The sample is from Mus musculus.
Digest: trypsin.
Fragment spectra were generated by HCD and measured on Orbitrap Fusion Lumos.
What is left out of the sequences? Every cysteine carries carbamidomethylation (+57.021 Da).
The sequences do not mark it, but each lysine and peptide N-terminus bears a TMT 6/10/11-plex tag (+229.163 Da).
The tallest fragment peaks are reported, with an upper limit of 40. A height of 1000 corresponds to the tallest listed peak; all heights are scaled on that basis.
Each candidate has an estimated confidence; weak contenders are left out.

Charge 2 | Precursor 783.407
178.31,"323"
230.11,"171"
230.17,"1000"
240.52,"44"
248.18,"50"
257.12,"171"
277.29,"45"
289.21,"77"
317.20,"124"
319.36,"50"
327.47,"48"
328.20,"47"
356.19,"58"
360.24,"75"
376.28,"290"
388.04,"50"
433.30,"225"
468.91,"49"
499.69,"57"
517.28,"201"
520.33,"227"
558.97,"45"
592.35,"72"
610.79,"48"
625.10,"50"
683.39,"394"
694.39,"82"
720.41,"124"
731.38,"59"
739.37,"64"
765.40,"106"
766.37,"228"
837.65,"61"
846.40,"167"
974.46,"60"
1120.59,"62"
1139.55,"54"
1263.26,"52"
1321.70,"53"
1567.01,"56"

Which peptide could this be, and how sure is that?
SAEVDDGASEK
Assignment confidence: near certain, 99%
Also possible: none in contention

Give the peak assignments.
  230.17 whole tag
  376.28 y(1)+
  517.28 b(3)+
  846.40 b(6)+
  317.20 b(1)+
  720.41 y(5)+
  289.21 a(1)+
  360.24 a(2)+
  592.35 y(3)+
  974.46 b(8)+
  731.38 b(5)+

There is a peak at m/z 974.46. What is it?
The signal at m/z 974.46 is annotated b(8)+: the first 8 residues (SAEVDDGA), charge 1+.

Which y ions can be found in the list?
y1, y3 and y5.